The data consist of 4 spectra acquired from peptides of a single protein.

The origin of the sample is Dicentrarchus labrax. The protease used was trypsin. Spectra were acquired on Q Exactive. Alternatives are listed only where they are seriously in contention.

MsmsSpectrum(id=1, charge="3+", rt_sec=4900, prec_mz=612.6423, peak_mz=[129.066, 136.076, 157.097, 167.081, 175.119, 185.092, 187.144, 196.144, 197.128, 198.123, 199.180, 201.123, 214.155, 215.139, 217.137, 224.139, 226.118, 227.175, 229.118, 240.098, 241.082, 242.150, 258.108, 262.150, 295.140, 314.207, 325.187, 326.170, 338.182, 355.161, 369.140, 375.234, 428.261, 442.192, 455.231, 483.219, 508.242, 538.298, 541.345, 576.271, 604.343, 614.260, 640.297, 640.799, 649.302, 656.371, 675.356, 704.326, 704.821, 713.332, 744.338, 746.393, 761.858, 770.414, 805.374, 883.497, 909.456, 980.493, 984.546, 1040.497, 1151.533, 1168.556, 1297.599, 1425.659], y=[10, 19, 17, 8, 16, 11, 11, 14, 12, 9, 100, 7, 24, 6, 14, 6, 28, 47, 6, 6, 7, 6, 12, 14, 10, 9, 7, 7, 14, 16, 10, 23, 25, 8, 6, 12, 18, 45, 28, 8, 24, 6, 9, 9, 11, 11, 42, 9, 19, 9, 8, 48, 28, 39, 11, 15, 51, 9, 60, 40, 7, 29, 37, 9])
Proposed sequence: LLSPQEQMYAHYLSR [confident]
Matched peaks: imm(Y) (136.08), internal SP-CO (157.10), internal SP-H2O (167.08), y1+ (175.12), internal SP (185.09), internal PQ-CO (198.12), a2+ (199.18), internal LS (201.12), internal PQ (226.12), b2+ (227.18), internal QE-H2O (240.10), internal QE (258.11), y2+ (262.15), b3+ (314.21), y5++ (338.18), internal PQE (355.16), y3+ (375.23), internal SPQE (442.19), y7++ (455.23), internal PQEQ (483.22), y12+++ (508.24), y4+ (538.30), y9-NH3++ (576.27), internal PQEQM (614.26), y10-H2O++ (640.30), y10-H2O++ isotope (640.80), y10++ (649.30), y5+ (675.36), y11-H2O++ (704.33), y11-NH3++ (704.82), y11++ (713.33), y6+ (746.39), y12++ (761.86), y13++ (805.37), y7+ (909.46), y8+ (1040.50), y9-NH3+ (1151.53), y9+ (1168.56), y10+ (1297.60), y11+ (1425.66)

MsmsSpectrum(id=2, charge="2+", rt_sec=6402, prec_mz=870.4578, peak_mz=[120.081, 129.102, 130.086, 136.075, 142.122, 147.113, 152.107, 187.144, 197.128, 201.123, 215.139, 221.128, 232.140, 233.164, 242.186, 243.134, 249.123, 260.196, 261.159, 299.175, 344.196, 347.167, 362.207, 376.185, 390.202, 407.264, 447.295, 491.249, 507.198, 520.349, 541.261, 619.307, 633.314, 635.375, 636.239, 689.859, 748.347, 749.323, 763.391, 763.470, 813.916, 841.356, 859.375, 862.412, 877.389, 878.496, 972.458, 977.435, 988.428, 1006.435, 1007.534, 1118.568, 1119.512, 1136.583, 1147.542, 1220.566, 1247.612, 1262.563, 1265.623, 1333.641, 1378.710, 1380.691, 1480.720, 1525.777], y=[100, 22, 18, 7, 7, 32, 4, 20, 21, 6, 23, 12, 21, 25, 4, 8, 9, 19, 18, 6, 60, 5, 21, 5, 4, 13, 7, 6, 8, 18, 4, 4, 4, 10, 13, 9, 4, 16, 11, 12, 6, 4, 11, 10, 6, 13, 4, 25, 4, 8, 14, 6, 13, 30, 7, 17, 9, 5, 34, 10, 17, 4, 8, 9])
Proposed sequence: LTFLEEEDKDLFIK [confident]
Matched peaks: imm(F) (120.08), y1-H2O+ (129.10), y1-NH3+ (130.09), y1+ (147.11), a2+ (187.14), b2-H2O+ (197.13), b2+ (215.14), internal TF-CO (221.13), internal FL-CO (233.16), y2-H2O+ (242.19), internal LE (243.13), internal TF (249.12), y2+ (260.20), internal FL (261.16), b3-H2O+ (344.20), b3+ (362.21), internal DLF (376.19), internal FLE (390.20), y3+ (407.26), internal TFLE (491.25), y4+ (520.35), y10++ (633.31), y5+ (635.38), y11++ (689.86), y12++ (763.39), y6+ (763.47), y13++ (813.92), b7+ (862.41), y7+ (878.50), y8+ (1007.53), y9-H2O+ (1118.57), y9+ (1136.58), b10+ (1220.57), y10-H2O+ (1247.61), y10+ (1265.62), b11+ (1333.64), y11+ (1378.71), b12+ (1480.72), y12+ (1525.78)

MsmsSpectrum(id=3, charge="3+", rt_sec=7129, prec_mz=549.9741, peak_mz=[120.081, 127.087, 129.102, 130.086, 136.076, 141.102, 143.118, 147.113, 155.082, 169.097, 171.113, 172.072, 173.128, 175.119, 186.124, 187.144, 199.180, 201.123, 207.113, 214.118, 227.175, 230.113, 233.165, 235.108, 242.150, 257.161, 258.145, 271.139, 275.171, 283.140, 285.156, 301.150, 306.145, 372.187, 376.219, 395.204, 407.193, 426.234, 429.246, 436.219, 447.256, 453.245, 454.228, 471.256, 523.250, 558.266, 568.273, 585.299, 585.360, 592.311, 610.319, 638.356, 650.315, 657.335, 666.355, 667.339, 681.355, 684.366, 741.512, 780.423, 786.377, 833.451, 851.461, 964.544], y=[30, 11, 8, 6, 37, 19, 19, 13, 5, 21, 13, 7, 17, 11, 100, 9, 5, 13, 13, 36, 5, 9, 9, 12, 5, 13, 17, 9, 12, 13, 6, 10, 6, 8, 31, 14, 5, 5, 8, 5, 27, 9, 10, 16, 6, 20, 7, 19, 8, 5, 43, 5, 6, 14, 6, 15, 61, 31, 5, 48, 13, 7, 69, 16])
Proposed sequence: NVSLGNVLAVAYATQK [confident]
Matched peaks: y1-H2O+ (129.10), y1-NH3+ (130.09), imm(Y) (136.08), internal LG-CO (143.12), y1+ (147.11), internal LG (171.11), internal GN (172.07), internal SL-CO (173.13), a2+ (186.12), internal SL (201.12), internal AY-CO (207.11), b2+ (214.12), internal TQ (230.11), internal AY (235.11), internal AVA (242.15), y2-H2O+ (257.16), y2-NH3+ (258.15), internal GNV (271.14), y2+ (275.17), b3-H2O+ (283.14), internal LGN (285.16), b3+ (301.15), internal AYA (306.15), internal SLGN (372.19), y3+ (376.22), internal AYAT (407.19), y8++ (426.23), y4-H2O+ (429.25), y4+ (447.26), b5-H2O+ (453.25), b5-NH3+ (454.23), b5+ (471.26), b6-NH3+ (568.27), b6+ (585.30), y5-H2O+ (592.31), y5+ (610.32), b7-H2O+ (666.36), b7-NH3+ (667.34), y6+ (681.36), b7+ (684.37), y7+ (780.42), y8-H2O+ (833.45), y8+ (851.46), y9+ (964.54)

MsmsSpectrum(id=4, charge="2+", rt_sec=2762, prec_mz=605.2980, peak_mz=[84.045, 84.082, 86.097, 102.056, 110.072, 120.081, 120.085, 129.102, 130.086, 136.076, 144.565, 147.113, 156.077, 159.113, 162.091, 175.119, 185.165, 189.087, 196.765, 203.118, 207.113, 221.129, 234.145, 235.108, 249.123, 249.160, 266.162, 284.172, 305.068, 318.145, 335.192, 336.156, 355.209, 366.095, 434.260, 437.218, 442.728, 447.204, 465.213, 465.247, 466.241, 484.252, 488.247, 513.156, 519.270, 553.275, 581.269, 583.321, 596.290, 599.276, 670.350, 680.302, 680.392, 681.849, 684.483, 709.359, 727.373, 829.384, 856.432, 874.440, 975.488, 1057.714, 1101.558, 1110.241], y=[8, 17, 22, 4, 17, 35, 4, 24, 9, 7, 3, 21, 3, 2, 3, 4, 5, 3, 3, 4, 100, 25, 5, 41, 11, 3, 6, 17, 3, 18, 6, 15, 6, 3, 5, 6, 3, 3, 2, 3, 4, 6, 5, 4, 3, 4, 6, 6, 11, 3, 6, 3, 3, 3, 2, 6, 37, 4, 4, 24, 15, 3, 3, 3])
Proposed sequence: SFTFGSVEAHK [confident]
Matched peaks: imm(E-H2O) (84.05), imm(K-NH3) (84.08), imm(E) (102.06), imm(H) (110.07), imm(F) (120.08), y1-H2O+ (129.10), y1-NH3+ (130.09), y1+ (147.11), a2+ (207.11), internal FT-CO (221.13), b2+ (235.11), internal FT (249.12), y2-H2O+ (266.16), y2+ (284.17), b3-H2O+ (318.15), b3+ (336.16), y3+ (355.21), b4-H2O+ (465.21), y4-H2O+ (466.24), y4+ (484.25), y9++ (488.25), y10-NH3++ (553.28), y5+ (583.32), precursor-H2O++ (596.29), y6+ (670.35), y7-H2O+ (709.36), y7+ (727.37), y8-H2O+ (856.43), y8+ (874.44), y9+ (975.49)

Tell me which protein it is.
Dipeptidyl peptidase 3 (dpp3, A0A8C4DG59).

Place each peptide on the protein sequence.
LLSPQEQMYAHYLSR (84-98), SFTFGSVEAHK (342-352), NVSLGNVLAVAYATQK (464-479), LTFLEEEDKDLFIK (482-495).

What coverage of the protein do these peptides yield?
They cover 7% of the protein, 56 of its 785 residues.